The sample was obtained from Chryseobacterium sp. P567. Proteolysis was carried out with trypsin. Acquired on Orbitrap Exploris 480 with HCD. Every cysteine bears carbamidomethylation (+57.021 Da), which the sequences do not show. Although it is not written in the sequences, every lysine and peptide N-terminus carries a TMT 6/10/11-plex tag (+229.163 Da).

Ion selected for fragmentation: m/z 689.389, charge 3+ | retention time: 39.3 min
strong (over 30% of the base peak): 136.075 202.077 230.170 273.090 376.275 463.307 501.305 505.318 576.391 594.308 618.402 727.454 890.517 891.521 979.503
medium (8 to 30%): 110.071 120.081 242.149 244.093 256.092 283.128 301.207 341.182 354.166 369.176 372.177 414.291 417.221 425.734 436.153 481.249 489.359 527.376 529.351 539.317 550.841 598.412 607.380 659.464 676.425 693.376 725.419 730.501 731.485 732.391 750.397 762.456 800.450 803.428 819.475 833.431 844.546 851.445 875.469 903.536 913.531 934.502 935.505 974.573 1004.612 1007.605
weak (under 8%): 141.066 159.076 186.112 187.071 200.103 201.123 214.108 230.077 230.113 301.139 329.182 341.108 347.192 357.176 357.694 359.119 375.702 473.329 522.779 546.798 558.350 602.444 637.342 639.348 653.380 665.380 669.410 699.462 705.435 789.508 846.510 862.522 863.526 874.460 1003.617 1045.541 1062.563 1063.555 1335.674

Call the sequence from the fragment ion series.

Charge 3+ and m/z 689.389 put the neutral mass of the precursor at 2065.145 Da.

y series read C-terminus first; origin at water plus a proton (19.018):
y1 376.275: +357.257 = K(+229.16)
y2 505.318: +129.043 = E
y3 618.402: +113.084 = L/I
y4 731.485: +113.083 = L/I
y5 846.510: +115.025 = D
y6 903.536: +57.026 = G
y7 974.573: +71.037 = A
Subtracting the last y ion from MH+: 1091.58 = unidentified residues

b series, read from the N-terminus, starting from a proton (1.007):
b 594.308: +593.301 = unidentified residues
b 693.376: +99.068 = V
b 750.397: +57.021 = G
b 851.445: +101.048 = T
b 979.503: +128.058 = Q
b 1335.674: +356.171 = unidentified residues

From b 979.503, y 974.573 and the neutral mass: 113.08 = L/I

From these steps alone: <gap 593.301>VGTQLAGDLLEK. L is written for L/I.

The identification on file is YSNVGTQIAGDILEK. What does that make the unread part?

Gap 593.301 -> [TMT6plex]-YSN (593.301)
The peptide's calculated mass is 2065.146 Da.

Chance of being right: 0.99
Peak identities: 136.075 = imm Y; 376.275 = y1; 230.170 = cleaved tag; 618.402 = y3; 505.318 = y2; 979.503 = b7; 594.308 = b3; 693.376 = b4; 903.536 = y6; 750.397 = b5; 974.573 = y7; 731.485 = y4; 851.445 = b6; 244.093 = internal AGD; 732.391 = b5-H2O; 242.149 = internal IAG; 833.431 = b6-H2O; 665.380 = a4; 357.176 = internal IAGD; 846.510 = y5; 1335.674 = b11